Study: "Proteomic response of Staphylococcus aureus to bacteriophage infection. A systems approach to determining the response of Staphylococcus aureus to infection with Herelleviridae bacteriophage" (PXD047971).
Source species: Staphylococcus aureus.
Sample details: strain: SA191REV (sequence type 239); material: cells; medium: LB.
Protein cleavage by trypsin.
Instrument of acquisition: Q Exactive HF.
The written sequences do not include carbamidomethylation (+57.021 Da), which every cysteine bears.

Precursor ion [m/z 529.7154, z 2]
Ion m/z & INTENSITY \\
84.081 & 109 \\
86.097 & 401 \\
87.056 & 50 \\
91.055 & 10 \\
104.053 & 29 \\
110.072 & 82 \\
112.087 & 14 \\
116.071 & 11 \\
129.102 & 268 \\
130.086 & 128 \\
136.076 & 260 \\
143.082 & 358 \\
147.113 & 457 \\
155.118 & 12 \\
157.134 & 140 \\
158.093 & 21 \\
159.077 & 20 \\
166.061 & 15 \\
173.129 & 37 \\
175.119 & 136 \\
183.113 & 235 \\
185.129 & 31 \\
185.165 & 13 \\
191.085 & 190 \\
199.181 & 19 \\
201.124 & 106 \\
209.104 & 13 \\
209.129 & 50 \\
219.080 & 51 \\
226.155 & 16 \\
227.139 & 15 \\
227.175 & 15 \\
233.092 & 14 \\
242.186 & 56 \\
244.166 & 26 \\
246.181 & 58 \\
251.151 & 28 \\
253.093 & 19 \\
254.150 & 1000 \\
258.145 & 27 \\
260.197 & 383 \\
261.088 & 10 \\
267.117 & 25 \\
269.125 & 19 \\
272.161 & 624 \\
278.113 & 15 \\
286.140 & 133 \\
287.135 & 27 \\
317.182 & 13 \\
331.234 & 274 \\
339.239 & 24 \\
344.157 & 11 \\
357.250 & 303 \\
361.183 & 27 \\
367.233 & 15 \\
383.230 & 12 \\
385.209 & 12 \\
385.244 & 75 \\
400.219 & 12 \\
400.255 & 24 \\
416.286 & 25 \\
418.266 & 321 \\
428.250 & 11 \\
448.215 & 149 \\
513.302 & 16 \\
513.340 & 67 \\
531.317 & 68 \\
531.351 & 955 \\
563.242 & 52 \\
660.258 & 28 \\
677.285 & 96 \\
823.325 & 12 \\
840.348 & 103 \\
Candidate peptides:
1) SMYNDSGER (high, 90%)
Elemental formula: C41H63N13O18S
Explained intensity: 15%
Backbone bonds with an ion: 6 of 8
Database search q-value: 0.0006
Order taken from the database: S1-M2, G7-E8
Explained peaks: y1 = 175.119 | y3 = 361.183 | y4 = 448.215 | y5 = 563.242 | y6 = 677.285 | y7 = 840.348 | b2 = 219.080 | y1-NH3 = 158.093 | y2-NH3 = 287.135 | y3-NH3 = 344.157 | y6-NH3 = 660.258 | y7-NH3 = 823.325 | a2 = 191.085 | Imm-N = 87.056 | Imm-M = 104.053 | Imm-R-NH3 = 112.087 | Imm-Y = 136.076